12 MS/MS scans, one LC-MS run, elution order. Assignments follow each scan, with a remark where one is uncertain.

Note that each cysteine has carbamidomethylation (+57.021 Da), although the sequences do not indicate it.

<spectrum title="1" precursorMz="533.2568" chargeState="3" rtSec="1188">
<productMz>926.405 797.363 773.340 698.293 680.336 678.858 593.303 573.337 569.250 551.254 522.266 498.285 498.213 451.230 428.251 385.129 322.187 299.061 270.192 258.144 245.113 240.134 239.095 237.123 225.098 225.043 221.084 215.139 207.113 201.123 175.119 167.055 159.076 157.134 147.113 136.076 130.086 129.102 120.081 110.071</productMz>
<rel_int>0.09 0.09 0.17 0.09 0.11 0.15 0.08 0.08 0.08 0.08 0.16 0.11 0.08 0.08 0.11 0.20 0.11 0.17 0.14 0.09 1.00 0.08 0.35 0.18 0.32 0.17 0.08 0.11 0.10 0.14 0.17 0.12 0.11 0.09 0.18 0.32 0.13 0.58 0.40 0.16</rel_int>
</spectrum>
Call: no confident match
Neutral mass: 1596.749 Da

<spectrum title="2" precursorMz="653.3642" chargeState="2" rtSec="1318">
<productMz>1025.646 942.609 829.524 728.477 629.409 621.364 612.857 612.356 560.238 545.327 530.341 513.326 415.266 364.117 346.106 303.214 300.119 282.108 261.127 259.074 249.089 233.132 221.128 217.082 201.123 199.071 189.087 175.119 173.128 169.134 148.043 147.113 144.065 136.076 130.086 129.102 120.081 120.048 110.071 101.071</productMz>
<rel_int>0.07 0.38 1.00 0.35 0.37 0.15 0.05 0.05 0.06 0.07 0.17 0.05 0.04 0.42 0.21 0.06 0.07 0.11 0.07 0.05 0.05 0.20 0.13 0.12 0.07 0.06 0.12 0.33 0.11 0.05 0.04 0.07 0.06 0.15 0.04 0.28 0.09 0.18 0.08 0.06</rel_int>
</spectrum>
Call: DTM(+15.99)ITVVNLKR - 0.99
Mods: oxidation on M3
Formula: C55H100N16O18S
Theoretical neutral mass: 1304.7122 Da
Mass error: +1.2 ppm
Matched intensity: 76%
Cleavages seen: 8 of 10
Protein: Stage 0 sporulation protein A homolog (cheV, C7G6V9)
Neutral mass: 1304.714 Da
Ions assigned: y1 175.119, y2 303.214, y4 530.341, y5 629.409, y6 728.477, y7 829.524, y7^2 415.266, y8 942.609, y9^2 545.327, b2 217.082, b3 364.117, y9-64 1025.646, y9-64^2 513.326, b2-18 199.071, b3-64 300.119, b3-18 346.106, b5-18 560.238, a2 189.087, precursor-64^2 621.364, int(TV-28) 173.128, int(TV) 201.123, int(M(+15.99)I-28) 233.132, int(TM(+15.99)) 249.089, int(M(+15.99)I) 261.127

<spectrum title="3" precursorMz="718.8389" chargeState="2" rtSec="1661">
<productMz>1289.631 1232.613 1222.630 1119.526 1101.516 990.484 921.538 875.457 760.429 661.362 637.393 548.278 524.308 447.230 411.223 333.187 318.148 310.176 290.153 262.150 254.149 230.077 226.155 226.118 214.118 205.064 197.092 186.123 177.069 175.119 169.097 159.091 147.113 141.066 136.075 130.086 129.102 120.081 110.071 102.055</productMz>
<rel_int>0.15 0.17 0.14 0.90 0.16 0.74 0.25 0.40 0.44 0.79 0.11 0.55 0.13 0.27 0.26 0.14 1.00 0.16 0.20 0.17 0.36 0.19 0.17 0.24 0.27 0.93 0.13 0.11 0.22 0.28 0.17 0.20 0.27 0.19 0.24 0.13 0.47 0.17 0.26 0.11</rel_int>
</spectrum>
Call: M(+15.99)GLEDDVLTNASR - 0.99
Mods: oxidation on M1
Formula: C57H97N17O24S
Theoretical neutral mass: 1435.6613 Da
Mass error: +1.3 ppm
Matched intensity: 67%
Cleavages seen: 12 of 12
Protein: CheW-like protein (cheW_2, C7GBT3)
Neutral mass: 1435.663 Da
Ions assigned: y1 175.119, y2 262.150, y3 333.187, y4 447.230, y5 548.278, y6 661.362, y7 760.429, y8 875.457, y9 990.484, y10 1119.526, y11 1232.613, y12 1289.631, b2 205.064, b3 318.148, y10-18 1101.516, b2-64 141.066, b3-64 254.149, a2 177.069, a3 290.153, E immonium 102.055
Another precursor seems to contribute: VNDGEGQVLLTYK, 2+, precursor 718.38. Ions: y1 147.113, b2 214.118, y2 310.176, y3 411.223, y4 524.308, y5 637.393, y8 921.538, y11 1222.630

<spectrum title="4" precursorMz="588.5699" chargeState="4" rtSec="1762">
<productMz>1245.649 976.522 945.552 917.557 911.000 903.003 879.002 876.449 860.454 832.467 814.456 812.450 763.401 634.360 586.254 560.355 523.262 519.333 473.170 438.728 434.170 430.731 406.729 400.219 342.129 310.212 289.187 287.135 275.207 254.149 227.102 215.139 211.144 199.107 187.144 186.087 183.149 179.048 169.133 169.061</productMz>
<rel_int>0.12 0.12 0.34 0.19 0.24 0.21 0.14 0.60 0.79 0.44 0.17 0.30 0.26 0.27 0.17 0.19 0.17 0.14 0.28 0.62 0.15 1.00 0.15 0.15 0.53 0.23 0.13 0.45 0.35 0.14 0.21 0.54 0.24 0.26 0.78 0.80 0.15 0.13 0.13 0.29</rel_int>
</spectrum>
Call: LTGQM(+15.99)PLVLHGGTGIPEDMIKK - 0.90
Mods: oxidation on M5
Formula: C103H175N27O31S2
Theoretical neutral mass: 2350.2389 Da
Mass error: +4.9 ppm
Matched intensity: 55%
Cleavages seen: 9 of 21
Protein: Fructose-1,6-bisphosphate aldolase, class II (fba, C7G5D8)
Neutral mass: 2350.250 Da
Ions assigned: y2 275.207, y4 519.333, y5 634.360, y6 763.401, y7 860.454, y7^2 430.731, y12 1245.649, y17^2 903.003, y18^2 976.522, b2 215.139, b4 400.219, b3-18 254.149, a2 187.144, int(TGQ) 287.135, int(PLV) 310.212, int(PED) 342.129, int(TGQM(+15.99)) 434.170, int(PEDM) 473.170, int(PLVLH) 560.355, int(PEDMI) 586.254

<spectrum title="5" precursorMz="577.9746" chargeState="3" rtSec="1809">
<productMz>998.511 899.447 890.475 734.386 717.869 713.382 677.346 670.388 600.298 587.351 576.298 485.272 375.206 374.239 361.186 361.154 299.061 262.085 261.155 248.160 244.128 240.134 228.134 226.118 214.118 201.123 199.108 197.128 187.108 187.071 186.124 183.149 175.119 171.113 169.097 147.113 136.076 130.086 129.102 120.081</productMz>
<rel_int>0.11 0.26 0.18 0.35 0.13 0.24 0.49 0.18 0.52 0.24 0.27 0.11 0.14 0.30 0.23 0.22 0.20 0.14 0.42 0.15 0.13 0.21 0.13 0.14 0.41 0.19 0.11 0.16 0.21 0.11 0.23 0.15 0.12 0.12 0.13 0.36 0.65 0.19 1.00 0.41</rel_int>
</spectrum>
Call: KENLDIEGVM(+15.99)NVLNK - 0.99
Mods: oxidation on M10
Formula: C73H126N20O26S
Theoretical neutral mass: 1730.8873 Da
Mass error: +8.5 ppm
Matched intensity: 50%
Cleavages seen: 10 of 14
Protein: Acetate kinase (ackA, C7GEX0)
Neutral mass: 1730.902 Da
Ions assigned: y1 147.113, y2 261.155, y3 374.239, y5 587.351, y6 734.386, y8 890.475, b4 485.272, b5 600.298, b6 713.382, b8 899.447, b9 998.511, y1-18 129.102, y1-17 130.086, y2-17 244.128, y6-64 670.388, b2-18 240.134, int(VM(+15.99)N) 361.154

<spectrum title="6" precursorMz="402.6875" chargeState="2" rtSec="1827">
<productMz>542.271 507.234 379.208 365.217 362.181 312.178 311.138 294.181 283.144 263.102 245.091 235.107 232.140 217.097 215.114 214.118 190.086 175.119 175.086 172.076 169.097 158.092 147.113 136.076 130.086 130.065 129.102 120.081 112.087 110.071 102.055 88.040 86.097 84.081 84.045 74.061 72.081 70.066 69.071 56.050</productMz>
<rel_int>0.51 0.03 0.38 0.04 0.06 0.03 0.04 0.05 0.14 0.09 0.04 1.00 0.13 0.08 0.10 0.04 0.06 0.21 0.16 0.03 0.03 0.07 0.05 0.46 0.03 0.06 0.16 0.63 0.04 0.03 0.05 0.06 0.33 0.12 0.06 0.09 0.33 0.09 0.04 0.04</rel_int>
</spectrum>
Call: APESMNR - 0.40
Neutral mass: 803.360 Da
Ions assigned: y1 175.119, y4 507.234, b2 169.097, y1-17 158.092, P immonium 70.066, E-18 immonium 84.045, E immonium 102.055, R-17 immonium 112.087

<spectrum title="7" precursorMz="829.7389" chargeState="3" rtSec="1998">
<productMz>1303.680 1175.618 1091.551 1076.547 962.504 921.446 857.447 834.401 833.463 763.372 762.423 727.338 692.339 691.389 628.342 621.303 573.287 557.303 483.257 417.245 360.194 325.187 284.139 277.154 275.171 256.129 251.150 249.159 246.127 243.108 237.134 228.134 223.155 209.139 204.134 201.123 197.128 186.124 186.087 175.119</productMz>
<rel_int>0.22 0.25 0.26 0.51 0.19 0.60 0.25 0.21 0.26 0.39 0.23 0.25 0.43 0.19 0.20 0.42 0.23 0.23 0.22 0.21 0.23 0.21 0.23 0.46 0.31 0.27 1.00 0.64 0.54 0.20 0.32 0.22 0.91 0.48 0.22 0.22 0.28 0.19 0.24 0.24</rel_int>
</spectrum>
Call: HIPGIDM(+15.99)SSGSLGQGLSAAAGM(+15.99)AAAGK - 0.90
Mods: oxidation on M7 and oxidation on M22
Formula: C102H171N31O37S2
Theoretical neutral mass: 2486.1894 Da
Mass error: +2.2 ppm
Matched intensity: 46%
Cleavages seen: 10 of 26
Protein: Transketolase 1 (tktA, C7GFA3)
Neutral mass: 2486.195 Da
Ions assigned: y2 204.134, y3 275.171, y5 417.245, y7 621.303, y8 692.339, y9 763.372, y11 921.446, y13 1091.551, b2 251.150, b15^2 727.338, y2-18 186.124, y7-64 557.303, y8-64 628.342, y11-64 857.447, a2 223.155, int(GQG) 243.108

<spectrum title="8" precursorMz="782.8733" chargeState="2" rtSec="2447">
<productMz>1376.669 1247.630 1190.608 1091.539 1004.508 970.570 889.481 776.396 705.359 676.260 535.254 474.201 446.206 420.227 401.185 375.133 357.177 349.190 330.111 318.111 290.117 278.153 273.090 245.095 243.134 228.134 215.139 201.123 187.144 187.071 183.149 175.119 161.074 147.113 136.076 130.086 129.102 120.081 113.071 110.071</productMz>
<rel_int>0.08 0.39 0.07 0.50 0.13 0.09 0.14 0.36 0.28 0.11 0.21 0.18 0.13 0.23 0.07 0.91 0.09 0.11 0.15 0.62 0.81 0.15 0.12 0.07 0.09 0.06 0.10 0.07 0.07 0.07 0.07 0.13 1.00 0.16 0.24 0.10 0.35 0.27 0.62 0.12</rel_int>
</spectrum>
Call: unidentified
Neutral mass: 1563.732 Da

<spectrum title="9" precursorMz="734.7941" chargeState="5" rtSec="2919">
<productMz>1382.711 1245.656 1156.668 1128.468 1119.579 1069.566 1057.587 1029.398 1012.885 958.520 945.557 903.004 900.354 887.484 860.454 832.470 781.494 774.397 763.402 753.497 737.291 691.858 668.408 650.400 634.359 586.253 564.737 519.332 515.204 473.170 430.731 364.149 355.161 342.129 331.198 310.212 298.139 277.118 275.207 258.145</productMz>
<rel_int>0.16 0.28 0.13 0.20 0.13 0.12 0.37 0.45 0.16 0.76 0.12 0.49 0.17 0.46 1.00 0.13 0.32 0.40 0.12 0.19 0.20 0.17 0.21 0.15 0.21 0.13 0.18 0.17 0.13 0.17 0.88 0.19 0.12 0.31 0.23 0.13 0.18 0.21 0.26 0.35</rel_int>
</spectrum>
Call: GLSFETLDSIQKLTGQM(+15.99)PLVLHGGTGIPEDMIKK - 0.90
Mods: oxidation on M17
Formula: C162H269N41O51S2
Theoretical neutral mass: 3668.9158 Da
Mass error: +5.0 ppm
Matched intensity: 48%
Cleavages seen: 10 of 33
Protein: Fructose-1,6-bisphosphate aldolase, class II (fba, C7G5D8)
Neutral mass: 3668.934 Da
Ions assigned: y2 275.207, y4 519.332, y5 634.359, y6 763.402, y7 860.454, y7^2 430.731, y12 1245.656, y13 1382.711, y13^2 691.858, y17^2 903.004, y21^2 1119.579, b3 258.145, int(PLV) 310.212, int(PED) 342.129, int(SFE) 364.149, int(PEDM) 473.170, int(PEDMI) 586.253

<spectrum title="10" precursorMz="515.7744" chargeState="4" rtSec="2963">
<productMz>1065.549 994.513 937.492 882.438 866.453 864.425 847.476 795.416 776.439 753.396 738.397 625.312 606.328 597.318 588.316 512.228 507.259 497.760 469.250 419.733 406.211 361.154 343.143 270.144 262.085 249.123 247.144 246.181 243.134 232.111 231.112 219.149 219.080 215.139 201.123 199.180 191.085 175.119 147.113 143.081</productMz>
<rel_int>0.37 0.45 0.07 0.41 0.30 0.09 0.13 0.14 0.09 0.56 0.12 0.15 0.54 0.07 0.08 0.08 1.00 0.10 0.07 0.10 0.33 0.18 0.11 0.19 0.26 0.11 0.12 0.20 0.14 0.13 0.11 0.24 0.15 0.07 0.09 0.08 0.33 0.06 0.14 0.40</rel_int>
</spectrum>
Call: SMVGHLLGAAGAIEFVTCVK - 0.99
Mods: only the fixed ones
Formula: C91H150N24O26S2
Theoretical neutral mass: 2059.0595 Da
Mass error: +4.4 ppm
Matched intensity: 88%
Cleavages seen: 16 of 19
Protein: 3-oxoacyl-[acyl-carrier-protein] synthase 2 (fabF, A0AAQ2Z629)
Neutral mass: 2059.068 Da
Ions assigned: y1 147.113, y2 246.181, y3 406.211, y4 507.259, y5 606.328, y6 753.396, y7 882.438, b2 219.080, b5 512.228, b6 625.312, b7 738.397, b8 795.416, b9 866.453, b10 937.492, b10^2 469.250, b11 994.513, b11^2 497.760, b12 1065.549, y5-18 588.316, y7-18 864.425, a2 191.085, a6 597.318, int(AA) 143.081, int(VT) 201.123, int(IE-28) 215.139, int(FV-28) 219.149, int(IE) 243.134, int(FV) 247.144, int(TC) 262.085, int(VTC-18) 343.143, int(VTC) 361.154

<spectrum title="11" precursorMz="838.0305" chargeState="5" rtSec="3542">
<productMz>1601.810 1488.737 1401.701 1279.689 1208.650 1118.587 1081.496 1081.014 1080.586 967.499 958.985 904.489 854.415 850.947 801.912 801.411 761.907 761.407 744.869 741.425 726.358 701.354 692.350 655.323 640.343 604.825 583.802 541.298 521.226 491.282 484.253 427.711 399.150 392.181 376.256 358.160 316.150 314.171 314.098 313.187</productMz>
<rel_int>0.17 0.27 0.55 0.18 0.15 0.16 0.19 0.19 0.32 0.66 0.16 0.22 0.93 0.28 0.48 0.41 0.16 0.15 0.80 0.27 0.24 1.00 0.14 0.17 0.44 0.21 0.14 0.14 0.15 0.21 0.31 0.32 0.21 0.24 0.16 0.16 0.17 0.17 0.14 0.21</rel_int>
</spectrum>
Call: IGHFAEAQILQALEIDYIDESEVLSPADDVYHIDKTK - 0.99
Mods: none
Formula: C188H289N45O63
Theoretical neutral mass: 4185.0794 Da
Mass error: +8.8 ppm
Matched intensity: 95%
Cleavages seen: 19 of 36
Protein: Pyridoxal 5'-phosphate synthase subunit PdxS (pdxS, C7GBJ9)
Neutral mass: 4185.116 Da
Ions assigned: y3 376.256, y4 491.282, y6 741.425, y7 904.489, y9 1118.587, y12 1401.701, y12^2 701.354, y13 1488.737, y13^2 744.869, y14 1601.810, y14^2 801.411, y15^2 850.947, y17^2 958.985, y19^2 1081.014, b6 655.323, b7 726.358, b8 854.415, b8^2 427.711, b9 967.499, b9^2 484.253, b10 1080.586, b11 1208.650, b11^2 604.825, b12 1279.689, b12^2 640.343, b14^2 761.407, y12-18^2 692.350, int(AQI) 313.187, int(ALE) 314.171, int(SEV) 316.150, int(EID) 358.160, int(IDY) 392.181, int(PADD) 399.150, int(EIDY) 521.226, b14^2 13C 761.907, y14^2 13C 801.912

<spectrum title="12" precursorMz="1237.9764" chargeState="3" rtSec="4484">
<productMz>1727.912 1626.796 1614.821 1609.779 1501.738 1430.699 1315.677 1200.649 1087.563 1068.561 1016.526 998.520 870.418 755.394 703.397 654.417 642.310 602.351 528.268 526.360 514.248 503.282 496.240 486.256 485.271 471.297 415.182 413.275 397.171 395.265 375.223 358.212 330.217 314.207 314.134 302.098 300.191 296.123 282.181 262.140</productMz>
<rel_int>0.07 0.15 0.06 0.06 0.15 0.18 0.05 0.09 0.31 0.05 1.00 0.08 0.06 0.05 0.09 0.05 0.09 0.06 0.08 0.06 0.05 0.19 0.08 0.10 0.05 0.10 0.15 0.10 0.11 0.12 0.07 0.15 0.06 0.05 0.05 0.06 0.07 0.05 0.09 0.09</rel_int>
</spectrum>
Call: VISILQGNGDAGLSGDEPFILLADDLAPSETVQLDK selected as M+1 - 0.90
Mods: none
Formula: C163H264N40O58
Theoretical neutral mass: 3709.8938 Da
Matched intensity: 90%
Cleavages seen: 19 of 35
Neutral mass: 3710.907 Da (M+1 peak)
Ions assigned: y2 262.140, y3 375.223, y4 503.282, y5 602.351, y6 703.397, y9 1016.526, y10 1087.563, y11 1200.649, y12 1315.677, y13 1430.699, y14 1501.738, y15 1614.821, y16 1727.912, b3 300.191, b4 413.275, b5 526.360, b6 654.417, b11 1068.561, b17 1626.796, y4-18 485.271, y4-17 486.256, y9-18 998.520, b3-18 282.181, b4-18 395.265, b17-17 1609.779, int(PSE-18) 296.123, int(GDE) 302.098, int(PSE) 314.134, int(ISI) 314.207, int(PFI) 358.212, int(LADD) 415.182, int(PFIL) 471.297, int(PSETV) 514.248, int(PSETVQ) 642.310

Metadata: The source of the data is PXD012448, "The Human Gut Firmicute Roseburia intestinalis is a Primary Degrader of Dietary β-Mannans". organism=Roseburia intestinalis L1-82. Sample details: strain: L1-82; genome: PRJNA30005; medium: YCFA with 0.5% glucose; time: mid-exponential phase. Enzymatic digestion was performed using trypsin. Instrument: Q Exactive; fragmentation: HCD.